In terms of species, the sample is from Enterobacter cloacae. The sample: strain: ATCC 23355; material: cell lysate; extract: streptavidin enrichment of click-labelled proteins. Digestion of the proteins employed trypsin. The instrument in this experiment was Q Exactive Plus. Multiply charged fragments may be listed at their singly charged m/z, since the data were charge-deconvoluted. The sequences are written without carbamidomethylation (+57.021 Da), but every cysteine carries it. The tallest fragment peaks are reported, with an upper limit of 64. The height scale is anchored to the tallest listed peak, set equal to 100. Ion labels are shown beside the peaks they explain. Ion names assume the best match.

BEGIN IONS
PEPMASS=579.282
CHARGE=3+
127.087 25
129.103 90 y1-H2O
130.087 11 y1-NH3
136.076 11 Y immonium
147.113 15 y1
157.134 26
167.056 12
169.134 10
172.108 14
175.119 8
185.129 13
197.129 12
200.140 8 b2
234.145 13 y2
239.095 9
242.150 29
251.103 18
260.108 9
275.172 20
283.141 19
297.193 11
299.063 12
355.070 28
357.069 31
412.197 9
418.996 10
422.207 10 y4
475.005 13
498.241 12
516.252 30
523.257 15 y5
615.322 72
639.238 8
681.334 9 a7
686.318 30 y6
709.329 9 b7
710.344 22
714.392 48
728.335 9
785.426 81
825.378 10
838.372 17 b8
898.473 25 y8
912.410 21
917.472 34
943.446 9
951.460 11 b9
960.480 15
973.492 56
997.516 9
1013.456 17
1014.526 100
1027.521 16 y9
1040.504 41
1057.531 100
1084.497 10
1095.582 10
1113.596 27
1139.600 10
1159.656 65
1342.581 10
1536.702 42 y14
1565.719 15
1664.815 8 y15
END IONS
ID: AKDAEGHELVYTGMSK
Confidence: 99%
Runners-up: none in contention
Mods: none | Monoisotopic mass: 1734.8247 Da | Cleavages seen: 10 of 15 | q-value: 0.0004